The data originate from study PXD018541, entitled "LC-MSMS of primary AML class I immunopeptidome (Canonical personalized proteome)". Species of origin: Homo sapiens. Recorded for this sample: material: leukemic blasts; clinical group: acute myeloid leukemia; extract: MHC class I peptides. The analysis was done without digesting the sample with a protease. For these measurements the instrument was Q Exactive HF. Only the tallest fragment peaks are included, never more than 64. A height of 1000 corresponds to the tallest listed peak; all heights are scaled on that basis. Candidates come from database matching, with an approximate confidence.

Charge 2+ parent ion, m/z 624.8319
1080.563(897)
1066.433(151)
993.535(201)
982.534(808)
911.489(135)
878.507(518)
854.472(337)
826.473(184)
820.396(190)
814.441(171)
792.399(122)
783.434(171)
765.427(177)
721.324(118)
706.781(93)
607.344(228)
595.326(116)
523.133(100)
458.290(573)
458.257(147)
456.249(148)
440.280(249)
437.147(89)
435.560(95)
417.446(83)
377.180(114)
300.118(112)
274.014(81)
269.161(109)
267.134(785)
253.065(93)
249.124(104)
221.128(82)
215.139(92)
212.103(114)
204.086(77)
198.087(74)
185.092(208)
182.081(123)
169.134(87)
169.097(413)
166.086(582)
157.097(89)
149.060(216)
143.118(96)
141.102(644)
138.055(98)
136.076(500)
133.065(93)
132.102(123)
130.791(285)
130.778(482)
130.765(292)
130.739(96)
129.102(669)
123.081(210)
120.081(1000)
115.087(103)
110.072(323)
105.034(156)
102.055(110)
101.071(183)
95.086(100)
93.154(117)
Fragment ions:
  166.086 y(1)+
  267.134 y(2)+
  765.427 y(6)+
  878.507 y(7)+
  993.535 y(8)+
  1080.563 y(9)+
  169.097 b(2)+
  854.472 b(8)+
  982.534 b(9)+
  249.124 y(2)-H2O+
  377.180 y(3)-H2O+
  141.102 a(2)+
  826.473 a(8)+
  157.097 int. PS-CO
  185.092 int. PS
  215.139 int. TI
  300.118 int. PSD
  101.071 Imm-Q
  120.081 Imm-F
Sequences that fit:
* APSDLRTIQTF (confident, 99%)
PTMs: none
Formula: C55H89N15O18
Error: -1.4 ppm
Explained intensity: 49%
Cleavages seen: 7 of 10
Protein: PHD finger protein 23 (PHF23, Q9BUL5)
Residues: 80-90
Taxon: Homo sapiens
Residues the ladder does not order: A1-P2, R6-I8